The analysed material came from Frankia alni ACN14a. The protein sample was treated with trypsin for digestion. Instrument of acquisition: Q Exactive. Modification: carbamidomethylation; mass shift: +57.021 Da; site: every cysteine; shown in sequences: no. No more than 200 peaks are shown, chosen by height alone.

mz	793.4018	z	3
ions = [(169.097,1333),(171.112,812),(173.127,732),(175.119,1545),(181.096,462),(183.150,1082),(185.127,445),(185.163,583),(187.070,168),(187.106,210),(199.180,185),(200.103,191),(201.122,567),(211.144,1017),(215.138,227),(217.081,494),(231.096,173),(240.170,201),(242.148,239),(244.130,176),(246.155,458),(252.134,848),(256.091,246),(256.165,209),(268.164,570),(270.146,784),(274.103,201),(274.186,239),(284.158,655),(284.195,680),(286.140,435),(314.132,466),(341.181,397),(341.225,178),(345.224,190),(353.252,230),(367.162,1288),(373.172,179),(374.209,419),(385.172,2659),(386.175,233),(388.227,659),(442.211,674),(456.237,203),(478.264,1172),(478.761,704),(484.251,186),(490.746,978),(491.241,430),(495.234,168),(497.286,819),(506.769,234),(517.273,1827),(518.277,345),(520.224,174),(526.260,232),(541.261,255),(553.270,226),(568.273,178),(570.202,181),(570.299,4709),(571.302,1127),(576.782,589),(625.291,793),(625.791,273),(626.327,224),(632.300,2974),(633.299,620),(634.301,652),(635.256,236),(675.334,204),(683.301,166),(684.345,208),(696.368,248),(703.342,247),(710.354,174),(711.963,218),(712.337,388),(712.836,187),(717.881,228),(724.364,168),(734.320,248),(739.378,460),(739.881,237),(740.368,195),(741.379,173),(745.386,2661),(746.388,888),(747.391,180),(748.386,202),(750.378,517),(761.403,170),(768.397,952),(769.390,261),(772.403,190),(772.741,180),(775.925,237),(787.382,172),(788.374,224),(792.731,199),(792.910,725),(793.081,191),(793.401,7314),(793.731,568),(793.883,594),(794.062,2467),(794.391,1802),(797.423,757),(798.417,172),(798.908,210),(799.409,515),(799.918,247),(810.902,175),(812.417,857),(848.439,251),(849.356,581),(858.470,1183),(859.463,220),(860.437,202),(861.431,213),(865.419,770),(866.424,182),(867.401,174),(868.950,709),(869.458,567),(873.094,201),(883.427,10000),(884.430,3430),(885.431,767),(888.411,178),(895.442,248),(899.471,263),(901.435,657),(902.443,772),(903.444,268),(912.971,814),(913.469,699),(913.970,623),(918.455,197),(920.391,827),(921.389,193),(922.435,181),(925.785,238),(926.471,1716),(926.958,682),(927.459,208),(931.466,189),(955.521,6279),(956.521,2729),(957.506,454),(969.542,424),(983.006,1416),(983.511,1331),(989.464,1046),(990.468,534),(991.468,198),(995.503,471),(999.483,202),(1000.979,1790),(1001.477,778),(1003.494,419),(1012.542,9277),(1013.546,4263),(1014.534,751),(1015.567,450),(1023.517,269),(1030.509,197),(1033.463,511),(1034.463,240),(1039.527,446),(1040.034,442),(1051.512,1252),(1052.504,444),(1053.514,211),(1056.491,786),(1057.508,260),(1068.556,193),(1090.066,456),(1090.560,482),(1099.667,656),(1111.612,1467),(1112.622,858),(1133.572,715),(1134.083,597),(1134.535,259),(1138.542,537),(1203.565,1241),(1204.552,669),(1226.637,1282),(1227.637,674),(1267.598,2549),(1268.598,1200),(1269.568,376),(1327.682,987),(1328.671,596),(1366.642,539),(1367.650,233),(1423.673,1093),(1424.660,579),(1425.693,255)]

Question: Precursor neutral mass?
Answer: 2377.184 Da. Working: subtract the proton mass 1.00728 from the m/z, then multiply by 3.

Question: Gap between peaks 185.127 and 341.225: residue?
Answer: Peak-to-peak difference 156.098; matches arginine (R), residue mass 156.101.

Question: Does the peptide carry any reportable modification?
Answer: No modifications to list.

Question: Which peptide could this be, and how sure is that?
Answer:
- ALRGGDPTDPATDVGPLIDEAAAR, 99%

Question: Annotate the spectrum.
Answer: 883.427 (b9); 1012.542 (y10); 793.401 (precursor^3+); 955.521 (y9); 570.299 (b6); 1013.546 (y10 13C); 884.430 (b9 13C); 632.300 (y6); 956.521 (y9 13C); 745.386 (y7); 385.172 (internal TDPA); 1267.598 (b13); 517.273 (y5); 175.119 (y1); 1111.612 (y11); 169.097 (internal PA); 1226.637 (y12); 1051.512 (b11); 1268.598 (b13 13C); 858.470 (y8); 478.264 (y9^2+); 571.302 (b6 13C); 1423.673 (b15); 183.150 (internal PL-CO); 211.144 (internal PL); 1327.682 (y13); 490.746 (b10^2+); 768.397 (b8); 746.388 (y7 13C); 1112.622 (y11 13C); 252.134 (internal PAT-H2O); 625.291 (b13-H2O^2+); 270.146 (internal PAT); 865.419 (b9-H2O); 885.431 (b9 13C2); 478.761 (y9^2+ 13C); 442.211 (b9^2+); 1227.637 (y12 13C); 388.227 (y4); 634.301 (b13^2+); 633.299 (y6 13C); 576.782 (b12^2+); 268.164 (internal GPL); 793.731 (precursor^3+ 13C); 1366.642 (b14); 750.378 (b8-H2O); 217.081 (internal TD); 995.503 (y10-NH3); 314.132 (internal DPT); 739.378 (y15-H2O^2+); 246.155 (y2); 185.127 (b2); 712.337 (b15^2+); 518.277 (y5 13C); 625.791 (b13-H2O^2+ 13C); 1023.517 (a11); 1134.535 (b12-H2O); 541.261 (internal PATDVG); 703.342 (b15-H2O^2+); 739.881 (y15-H2O^2+ 13C); 506.769 (y10^2+); 386.175 (internal RGGD); 1367.650 (b14 13C); 526.260 (b11^2+); 553.270 (b6-NH3); 748.386 (y15^2+); 931.466 (b19^2+); 712.836 (b15^2+ 13C); 866.424 (b9-H2O 13C); 747.391 (y7 13C2); 373.172 (internal TDVG); 341.225 (b3); 568.273 (b12-NH3^2+)